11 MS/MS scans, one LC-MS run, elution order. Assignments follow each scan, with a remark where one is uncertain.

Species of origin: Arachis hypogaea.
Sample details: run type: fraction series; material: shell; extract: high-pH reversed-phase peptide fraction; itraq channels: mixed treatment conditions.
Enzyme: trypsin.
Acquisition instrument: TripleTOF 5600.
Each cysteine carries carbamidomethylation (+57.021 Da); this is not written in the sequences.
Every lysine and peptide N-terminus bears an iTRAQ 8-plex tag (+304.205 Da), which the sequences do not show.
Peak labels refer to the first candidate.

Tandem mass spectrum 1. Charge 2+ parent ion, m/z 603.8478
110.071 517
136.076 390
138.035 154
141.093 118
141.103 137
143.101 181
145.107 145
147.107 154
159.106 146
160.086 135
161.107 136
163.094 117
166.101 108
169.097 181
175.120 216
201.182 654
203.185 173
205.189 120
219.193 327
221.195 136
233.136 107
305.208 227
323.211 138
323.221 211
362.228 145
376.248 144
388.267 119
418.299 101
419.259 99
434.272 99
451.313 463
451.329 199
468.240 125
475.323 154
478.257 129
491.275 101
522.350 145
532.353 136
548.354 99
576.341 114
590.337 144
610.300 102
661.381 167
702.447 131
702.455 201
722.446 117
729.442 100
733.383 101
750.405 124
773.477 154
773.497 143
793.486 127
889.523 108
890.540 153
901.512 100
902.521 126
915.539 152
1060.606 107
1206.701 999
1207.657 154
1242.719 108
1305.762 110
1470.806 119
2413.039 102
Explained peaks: -
Possible identities: unassigned

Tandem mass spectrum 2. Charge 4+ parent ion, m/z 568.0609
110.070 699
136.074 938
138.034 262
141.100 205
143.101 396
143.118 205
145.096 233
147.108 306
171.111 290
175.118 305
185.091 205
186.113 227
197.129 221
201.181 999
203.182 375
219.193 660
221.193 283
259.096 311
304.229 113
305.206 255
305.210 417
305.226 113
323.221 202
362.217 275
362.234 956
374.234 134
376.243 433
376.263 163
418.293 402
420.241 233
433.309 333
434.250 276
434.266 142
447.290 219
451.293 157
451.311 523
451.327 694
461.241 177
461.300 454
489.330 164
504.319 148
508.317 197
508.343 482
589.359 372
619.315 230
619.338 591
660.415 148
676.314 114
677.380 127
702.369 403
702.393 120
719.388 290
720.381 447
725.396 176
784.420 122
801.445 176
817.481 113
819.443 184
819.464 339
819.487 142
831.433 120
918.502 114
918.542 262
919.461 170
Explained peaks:
| m/z | ion |
|---|---|
| 451.311 | y1 +K |
| 362.234 | b1 +G |
| 461.300 | b2 +V |
| 589.359 | b3 +Q |
| 817.481 | b5 +LD |
| 433.309 | a2 |
| 110.070 | imm(H) |
| 136.074 | imm(Y) |
| 305.210 | tag ion |
Possible identities:
- GVQLDVMDHENLYK, probability 40%

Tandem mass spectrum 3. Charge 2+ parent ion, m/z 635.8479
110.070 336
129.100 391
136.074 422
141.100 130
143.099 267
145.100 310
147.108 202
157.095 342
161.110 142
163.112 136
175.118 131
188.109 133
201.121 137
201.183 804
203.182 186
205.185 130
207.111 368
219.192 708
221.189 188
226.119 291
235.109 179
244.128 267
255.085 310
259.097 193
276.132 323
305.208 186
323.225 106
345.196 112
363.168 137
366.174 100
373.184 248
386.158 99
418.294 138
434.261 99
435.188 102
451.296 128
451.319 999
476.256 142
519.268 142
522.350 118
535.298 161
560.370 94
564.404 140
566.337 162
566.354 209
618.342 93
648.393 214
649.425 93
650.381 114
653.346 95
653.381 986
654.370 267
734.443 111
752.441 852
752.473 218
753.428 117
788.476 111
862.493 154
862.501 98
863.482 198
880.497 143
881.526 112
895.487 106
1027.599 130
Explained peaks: -
Possible identities: no confident match

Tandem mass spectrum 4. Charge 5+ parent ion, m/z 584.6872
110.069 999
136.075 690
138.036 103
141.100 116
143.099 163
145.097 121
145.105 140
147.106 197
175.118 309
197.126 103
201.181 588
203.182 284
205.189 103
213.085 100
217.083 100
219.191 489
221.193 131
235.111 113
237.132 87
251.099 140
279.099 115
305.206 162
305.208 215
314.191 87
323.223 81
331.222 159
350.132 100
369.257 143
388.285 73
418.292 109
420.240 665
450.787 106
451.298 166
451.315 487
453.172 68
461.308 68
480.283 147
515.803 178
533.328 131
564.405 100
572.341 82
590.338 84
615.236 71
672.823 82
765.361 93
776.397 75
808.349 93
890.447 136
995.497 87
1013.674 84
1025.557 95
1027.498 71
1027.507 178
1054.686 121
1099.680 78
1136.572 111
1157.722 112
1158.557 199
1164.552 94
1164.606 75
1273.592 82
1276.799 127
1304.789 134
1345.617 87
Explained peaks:
| m/z | ion |
|---|---|
| 175.118 | y1 +R |
| 331.222 | y2 +R |
| 995.497 | y8 |
| 1158.557 | y9 +Y |
| 1273.592 | y10 +D |
| 672.823 | y11^2+ +A |
| 420.240 | b1 +D |
| 533.328 | b2 +L |
| 314.191 | y2-17 |
| 808.349 | y6-17 |
| 110.069 | imm(H) |
| 136.075 | imm(Y) |
Possible identities:
- DLQNNHHVAEIADYAVSEYDRR, probability 90%

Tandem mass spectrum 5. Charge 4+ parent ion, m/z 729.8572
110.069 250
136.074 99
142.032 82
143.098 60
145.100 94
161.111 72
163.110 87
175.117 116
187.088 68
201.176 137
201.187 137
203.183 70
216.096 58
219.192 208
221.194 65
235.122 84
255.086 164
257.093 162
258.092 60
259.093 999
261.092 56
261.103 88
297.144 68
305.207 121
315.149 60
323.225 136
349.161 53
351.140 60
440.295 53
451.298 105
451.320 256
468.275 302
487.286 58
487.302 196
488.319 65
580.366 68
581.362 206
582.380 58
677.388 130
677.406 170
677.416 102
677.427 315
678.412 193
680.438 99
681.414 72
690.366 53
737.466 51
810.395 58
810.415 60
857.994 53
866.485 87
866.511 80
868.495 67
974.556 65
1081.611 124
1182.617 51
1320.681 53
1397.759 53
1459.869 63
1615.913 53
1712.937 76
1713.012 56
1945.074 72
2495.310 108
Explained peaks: -
Possible identities: none found

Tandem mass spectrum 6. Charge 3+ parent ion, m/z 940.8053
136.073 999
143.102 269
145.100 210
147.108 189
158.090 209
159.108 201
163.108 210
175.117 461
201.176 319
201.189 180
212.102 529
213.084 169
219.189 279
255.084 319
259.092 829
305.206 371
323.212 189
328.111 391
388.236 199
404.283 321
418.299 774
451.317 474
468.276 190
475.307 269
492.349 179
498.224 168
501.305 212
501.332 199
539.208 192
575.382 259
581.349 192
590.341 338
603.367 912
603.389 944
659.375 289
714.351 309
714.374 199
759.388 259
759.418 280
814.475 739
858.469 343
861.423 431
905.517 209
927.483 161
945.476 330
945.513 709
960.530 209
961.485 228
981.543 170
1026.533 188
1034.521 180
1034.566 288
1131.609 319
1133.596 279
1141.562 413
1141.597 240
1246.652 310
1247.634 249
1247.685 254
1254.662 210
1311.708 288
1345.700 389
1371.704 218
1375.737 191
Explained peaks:
| m/z | ion |
|---|---|
| 175.117 | y1 +R |
| 388.236 | y4 +GGV |
| 501.305 | y5 +I |
| 759.388 | y7 +EE |
| 858.469 | y8 +V |
| 945.513 | y9 +S |
| 1131.609 | y11 +SV |
| 1246.652 | y12 +D |
| 1345.700 | y13 +V |
| 418.299 | b1 +L |
| 603.367 | b3 +GQ |
| 814.475 | b5 +PN |
| 1026.533 | b7 +PD |
| 1141.562 | b8 +D |
| 1254.662 | b9 +L |
| 1311.708 | b10 +G |
| 158.090 | y1-17 |
| 927.483 | y9-18 |
| 575.382 | a3 |
| 498.224 | PDDLG internal |
| 539.208 | PNPDD internal |
| 136.073 | imm(Y) |
Possible identities:
- LGQPNPDDLGYVDSVSVEEIGGVR picked at isotope +1, probability 90%
Probable second peptide in the scan: GVEVTDEVIEAPNSIVFPQAENR, 3+, precursor 939.80. Ions: y6 714.351, y7 861.423, b8 1133.596, y12 1371.704, b10 1375.737

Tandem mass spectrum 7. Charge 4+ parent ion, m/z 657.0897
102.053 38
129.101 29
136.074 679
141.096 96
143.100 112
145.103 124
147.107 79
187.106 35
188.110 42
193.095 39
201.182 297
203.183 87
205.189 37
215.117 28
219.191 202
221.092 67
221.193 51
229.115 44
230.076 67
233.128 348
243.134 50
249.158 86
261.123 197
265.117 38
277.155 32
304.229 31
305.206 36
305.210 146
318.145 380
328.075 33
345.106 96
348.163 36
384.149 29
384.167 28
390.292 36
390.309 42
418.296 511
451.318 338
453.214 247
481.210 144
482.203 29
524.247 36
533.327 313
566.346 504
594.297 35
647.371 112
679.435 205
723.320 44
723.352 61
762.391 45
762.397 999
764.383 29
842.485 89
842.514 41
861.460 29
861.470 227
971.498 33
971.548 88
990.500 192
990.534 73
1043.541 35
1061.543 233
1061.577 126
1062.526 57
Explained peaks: -
Possible identities: unassigned

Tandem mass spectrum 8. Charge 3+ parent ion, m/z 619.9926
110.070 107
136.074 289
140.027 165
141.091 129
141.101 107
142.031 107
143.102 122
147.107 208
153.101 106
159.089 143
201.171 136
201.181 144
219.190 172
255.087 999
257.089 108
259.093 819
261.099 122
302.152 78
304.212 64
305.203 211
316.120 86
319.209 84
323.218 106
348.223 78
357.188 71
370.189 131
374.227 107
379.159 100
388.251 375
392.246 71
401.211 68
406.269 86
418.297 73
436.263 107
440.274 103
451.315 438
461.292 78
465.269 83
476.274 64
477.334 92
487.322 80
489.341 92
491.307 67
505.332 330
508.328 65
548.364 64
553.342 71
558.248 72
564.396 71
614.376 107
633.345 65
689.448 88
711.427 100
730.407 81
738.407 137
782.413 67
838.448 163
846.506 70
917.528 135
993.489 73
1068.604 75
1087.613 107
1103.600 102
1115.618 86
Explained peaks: -
Possible identities: no confident match

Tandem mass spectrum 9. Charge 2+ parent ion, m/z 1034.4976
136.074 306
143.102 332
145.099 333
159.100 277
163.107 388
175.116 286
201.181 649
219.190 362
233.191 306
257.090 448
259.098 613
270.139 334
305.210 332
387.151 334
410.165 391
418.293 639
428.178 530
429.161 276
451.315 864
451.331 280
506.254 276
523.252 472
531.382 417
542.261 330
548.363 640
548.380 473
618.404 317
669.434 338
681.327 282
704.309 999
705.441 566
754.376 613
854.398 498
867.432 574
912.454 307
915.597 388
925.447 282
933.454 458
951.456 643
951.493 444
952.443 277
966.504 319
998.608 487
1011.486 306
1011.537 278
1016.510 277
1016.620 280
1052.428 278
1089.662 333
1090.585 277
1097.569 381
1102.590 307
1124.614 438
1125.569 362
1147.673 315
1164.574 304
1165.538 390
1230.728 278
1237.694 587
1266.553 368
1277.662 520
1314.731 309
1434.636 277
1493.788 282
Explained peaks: -
Possible identities: not identified

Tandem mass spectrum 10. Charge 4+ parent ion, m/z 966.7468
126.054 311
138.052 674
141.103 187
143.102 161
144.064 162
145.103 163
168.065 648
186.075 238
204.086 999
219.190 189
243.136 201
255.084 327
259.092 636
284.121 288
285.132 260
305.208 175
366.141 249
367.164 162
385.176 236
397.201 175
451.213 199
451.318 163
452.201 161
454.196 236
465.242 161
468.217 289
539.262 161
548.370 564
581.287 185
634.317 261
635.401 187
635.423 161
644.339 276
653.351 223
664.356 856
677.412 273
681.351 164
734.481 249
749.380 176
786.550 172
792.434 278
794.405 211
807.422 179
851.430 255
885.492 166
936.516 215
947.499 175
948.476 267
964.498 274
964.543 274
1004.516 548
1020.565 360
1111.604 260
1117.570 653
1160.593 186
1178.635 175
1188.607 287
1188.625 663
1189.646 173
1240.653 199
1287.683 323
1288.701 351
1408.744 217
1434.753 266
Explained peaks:
| m/z | ion |
|---|---|
| 451.318 | y1 +K |
| 548.370 | y2 +P |
| 635.401 | y3 +S |
| 734.481 | y4 +V |
| 677.412 | b4 |
| 792.434 | b5 +D |
| 1020.565 | b7 +VE |
| 1178.635 | b9 +GT |
| 1160.593 | b9-18 |
Possible identities:
- STALDVEGTFSNSPLFFGGPLEEGLFLVSPK, probability 90%

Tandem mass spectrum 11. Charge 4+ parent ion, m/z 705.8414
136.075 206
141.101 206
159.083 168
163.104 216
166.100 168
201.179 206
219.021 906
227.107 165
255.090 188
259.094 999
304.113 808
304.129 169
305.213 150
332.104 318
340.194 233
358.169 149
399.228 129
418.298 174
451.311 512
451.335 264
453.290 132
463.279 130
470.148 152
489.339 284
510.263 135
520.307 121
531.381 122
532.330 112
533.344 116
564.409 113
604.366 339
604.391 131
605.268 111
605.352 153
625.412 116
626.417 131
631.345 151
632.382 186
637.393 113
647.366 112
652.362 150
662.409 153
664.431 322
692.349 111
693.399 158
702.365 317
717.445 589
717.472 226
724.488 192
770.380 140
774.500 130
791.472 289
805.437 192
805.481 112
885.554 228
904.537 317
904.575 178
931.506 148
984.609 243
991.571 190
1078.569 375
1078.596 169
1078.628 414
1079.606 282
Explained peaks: -
Possible identities: no confident match